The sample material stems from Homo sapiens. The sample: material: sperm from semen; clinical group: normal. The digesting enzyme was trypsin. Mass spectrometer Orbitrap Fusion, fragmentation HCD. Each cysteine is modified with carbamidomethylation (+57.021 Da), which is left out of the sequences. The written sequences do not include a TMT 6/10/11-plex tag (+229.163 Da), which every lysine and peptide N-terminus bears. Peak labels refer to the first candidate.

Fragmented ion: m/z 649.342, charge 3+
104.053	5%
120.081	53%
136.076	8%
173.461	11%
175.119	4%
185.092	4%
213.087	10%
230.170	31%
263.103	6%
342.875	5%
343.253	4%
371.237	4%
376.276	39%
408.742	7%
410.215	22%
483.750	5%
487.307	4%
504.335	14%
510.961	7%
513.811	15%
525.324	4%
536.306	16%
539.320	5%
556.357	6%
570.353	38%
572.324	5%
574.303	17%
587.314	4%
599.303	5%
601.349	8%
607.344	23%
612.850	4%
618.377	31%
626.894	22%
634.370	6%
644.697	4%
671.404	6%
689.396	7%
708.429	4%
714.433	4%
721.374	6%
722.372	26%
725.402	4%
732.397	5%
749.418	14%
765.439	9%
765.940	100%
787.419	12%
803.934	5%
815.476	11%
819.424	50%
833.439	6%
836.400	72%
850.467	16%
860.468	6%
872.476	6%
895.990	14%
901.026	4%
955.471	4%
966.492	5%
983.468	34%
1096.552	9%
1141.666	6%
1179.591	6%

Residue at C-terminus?
That is lysine (K).

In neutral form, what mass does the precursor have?
1945.004 Da, the result of (m/z minus 1.00728) times 3.

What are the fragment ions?
y1 +K 376.276 | y2 +Q 504.335 | y3 +N 618.377 | y4 +M 749.418 | y5 +T 850.467 | b4 574.303 | b5 +F 721.374 | b6 +D 836.400 | b7 +F 983.468 | b8 +L 1096.552 | y2-NH3 487.307 | y3-NH3 601.349 | y4-NH3 732.397 | y5-NH3 833.439 | b9-H2O 1179.591 | a7 955.471 | imm(M) 104.053 | imm(F) 120.081 | intact tag 230.170

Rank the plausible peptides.
* GTGEFDFLTMNQK - 99%

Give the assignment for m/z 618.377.
m/z 618.377, ion y3, the last 3 residues (NQK), charge 1+.

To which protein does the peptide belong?
Stabilizer of axonemal microtubules 5 (SAXO5, Q8NA69), residues 400 to 412.